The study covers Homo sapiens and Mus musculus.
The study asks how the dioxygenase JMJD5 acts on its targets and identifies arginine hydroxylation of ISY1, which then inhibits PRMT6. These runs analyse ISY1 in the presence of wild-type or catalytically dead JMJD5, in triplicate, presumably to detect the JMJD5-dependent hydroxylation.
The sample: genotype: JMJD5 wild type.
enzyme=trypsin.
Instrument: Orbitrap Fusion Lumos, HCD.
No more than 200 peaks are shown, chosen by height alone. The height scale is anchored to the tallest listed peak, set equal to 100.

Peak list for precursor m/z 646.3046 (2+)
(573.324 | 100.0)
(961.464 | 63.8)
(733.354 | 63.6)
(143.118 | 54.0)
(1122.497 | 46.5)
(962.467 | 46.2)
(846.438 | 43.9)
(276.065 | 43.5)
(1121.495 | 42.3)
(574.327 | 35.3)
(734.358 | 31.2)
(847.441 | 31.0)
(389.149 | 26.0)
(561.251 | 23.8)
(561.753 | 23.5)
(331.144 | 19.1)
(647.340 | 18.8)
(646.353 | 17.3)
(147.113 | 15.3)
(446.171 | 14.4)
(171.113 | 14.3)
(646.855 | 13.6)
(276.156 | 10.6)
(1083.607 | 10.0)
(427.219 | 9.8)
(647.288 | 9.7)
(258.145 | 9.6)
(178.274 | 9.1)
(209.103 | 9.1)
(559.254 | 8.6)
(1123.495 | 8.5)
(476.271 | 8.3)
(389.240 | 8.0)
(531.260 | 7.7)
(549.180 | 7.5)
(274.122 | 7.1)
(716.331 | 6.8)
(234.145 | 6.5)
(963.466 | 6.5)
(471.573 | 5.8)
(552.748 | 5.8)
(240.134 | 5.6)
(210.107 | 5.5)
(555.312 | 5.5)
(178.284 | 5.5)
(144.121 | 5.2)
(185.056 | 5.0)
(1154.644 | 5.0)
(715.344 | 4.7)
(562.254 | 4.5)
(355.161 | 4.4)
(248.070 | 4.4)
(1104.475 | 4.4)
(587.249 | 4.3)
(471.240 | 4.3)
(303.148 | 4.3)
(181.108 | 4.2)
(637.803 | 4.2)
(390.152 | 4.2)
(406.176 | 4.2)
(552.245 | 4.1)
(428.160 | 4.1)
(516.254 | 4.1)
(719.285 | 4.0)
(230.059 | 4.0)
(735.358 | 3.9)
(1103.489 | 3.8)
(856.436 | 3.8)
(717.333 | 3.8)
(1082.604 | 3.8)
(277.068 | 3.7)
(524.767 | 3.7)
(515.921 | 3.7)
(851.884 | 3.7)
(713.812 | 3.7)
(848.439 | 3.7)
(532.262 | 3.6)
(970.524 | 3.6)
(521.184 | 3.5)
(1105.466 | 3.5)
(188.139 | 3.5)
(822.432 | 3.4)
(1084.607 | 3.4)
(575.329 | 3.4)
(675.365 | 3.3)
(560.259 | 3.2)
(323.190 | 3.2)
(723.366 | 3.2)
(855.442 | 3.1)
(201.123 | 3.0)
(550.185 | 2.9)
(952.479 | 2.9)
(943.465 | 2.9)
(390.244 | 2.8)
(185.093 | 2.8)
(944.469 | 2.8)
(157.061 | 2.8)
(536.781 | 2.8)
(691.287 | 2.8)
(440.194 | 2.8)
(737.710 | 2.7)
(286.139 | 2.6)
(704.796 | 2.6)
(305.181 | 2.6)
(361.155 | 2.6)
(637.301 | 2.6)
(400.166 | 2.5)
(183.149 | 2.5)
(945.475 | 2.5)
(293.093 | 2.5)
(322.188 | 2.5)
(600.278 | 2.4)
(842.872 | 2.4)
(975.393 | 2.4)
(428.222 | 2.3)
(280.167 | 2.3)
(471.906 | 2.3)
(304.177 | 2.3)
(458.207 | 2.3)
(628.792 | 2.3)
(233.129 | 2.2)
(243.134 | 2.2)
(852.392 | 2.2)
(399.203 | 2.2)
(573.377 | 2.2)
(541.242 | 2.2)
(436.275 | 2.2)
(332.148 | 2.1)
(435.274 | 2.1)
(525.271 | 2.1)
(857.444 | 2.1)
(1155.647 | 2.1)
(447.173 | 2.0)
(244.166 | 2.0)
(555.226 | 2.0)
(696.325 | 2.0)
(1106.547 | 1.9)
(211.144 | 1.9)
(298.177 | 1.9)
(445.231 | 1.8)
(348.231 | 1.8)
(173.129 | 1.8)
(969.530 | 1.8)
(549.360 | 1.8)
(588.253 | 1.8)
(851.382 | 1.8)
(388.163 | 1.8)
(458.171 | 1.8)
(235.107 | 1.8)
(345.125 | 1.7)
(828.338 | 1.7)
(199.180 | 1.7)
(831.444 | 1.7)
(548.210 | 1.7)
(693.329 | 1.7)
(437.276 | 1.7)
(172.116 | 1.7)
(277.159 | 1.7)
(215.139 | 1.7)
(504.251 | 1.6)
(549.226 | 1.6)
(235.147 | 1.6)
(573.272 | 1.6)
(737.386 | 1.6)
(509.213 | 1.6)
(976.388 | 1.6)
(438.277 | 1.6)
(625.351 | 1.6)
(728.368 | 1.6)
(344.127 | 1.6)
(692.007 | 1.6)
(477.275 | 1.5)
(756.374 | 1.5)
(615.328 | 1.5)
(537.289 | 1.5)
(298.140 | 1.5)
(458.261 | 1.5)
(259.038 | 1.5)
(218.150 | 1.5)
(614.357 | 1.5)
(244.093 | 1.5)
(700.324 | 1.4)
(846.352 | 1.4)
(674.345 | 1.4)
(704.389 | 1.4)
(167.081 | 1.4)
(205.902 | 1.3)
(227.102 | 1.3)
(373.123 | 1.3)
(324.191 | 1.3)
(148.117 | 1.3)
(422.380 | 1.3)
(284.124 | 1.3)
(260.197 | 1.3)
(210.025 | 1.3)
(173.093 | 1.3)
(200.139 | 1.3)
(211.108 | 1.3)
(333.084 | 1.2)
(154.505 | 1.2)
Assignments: y5 (573.324) | y8 (961.464) | y6 (733.354) | a2 (143.118) | y9 isotope (1122.497) | y8 isotope (962.467) | y7 (846.438) | internal C(cam)D (276.065) | y9 (1121.495) | y5 isotope (574.327) | y6 isotope (734.358) | y7 isotope (847.441) | internal LC(cam)D (389.149) | y9++ (561.251) | y9++ isotope (561.753) | b3 (331.144) | y1 (147.113) | b4 (446.171) | b2 (171.113) | y2 (276.156) | internal PSLE (427.219) | y2-H2O (258.145) | b5 (559.254) | y9 2nd isotope (1123.495) | y4 (476.271) | y3 (389.240) | a5 (531.260) | internal C(cam)DLC(cam) (549.180) | internal LC(cam) (274.122) | y6-NH3 (716.331) | y8 2nd isotope (963.466) | y5-H2O (555.312) | a2 isotope (144.121) | y6-H2O (715.344) | y9++ 2nd isotope (562.254) | internal C(cam)D-CO (248.070) | y9-NH3 (1104.475) | a3 (303.148) | internal LC(cam)D isotope (390.152) | y9-H2O++ (552.245) | b4-H2O (428.160) | b6 (719.285) | y6 2nd isotope (735.358) | y9-H2O (1103.489) | y6-NH3 isotope (717.333) | internal C(cam)D isotope (277.068) | y7 2nd isotope (848.439) | a5 isotope (532.262) | y5 2nd isotope (575.329) | b5 isotope (560.259) | internal SL (201.123) | internal C(cam)DLC(cam) isotope (550.185) | y3 isotope (390.244) | internal PS (185.093) | a6 (691.287) | prec-H2O++ (637.301) | internal PSLE isotope (428.222) | internal PSL-H2O (280.167) | internal LC(cam)PS (458.207) | internal LE (243.134) | b5-H2O (541.242) | b3 isotope (332.148) | b4 isotope (447.173) | internal PSL (298.177) | internal SL-CO (173.129) | internal C(cam)PS (345.125) | b2 isotope (172.116) | y2 isotope (277.159) | internal LE-CO (215.139) | y4 isotope (477.275) | y4-H2O (458.261) | internal PS-H2O (167.081) | y1 isotope (148.117)
Call: GLC(cam)DLC(cam)PSLEK [99%]
Modified residues: carbamidomethylation on C3 and carbamidomethylation on C6
Elemental formula: C53H90N14O19S2
Theoretical neutral mass: 1290.5948 Da
Mass error: -0.1 ppm
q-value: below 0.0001
Precursor neutral mass: 1290.595 Da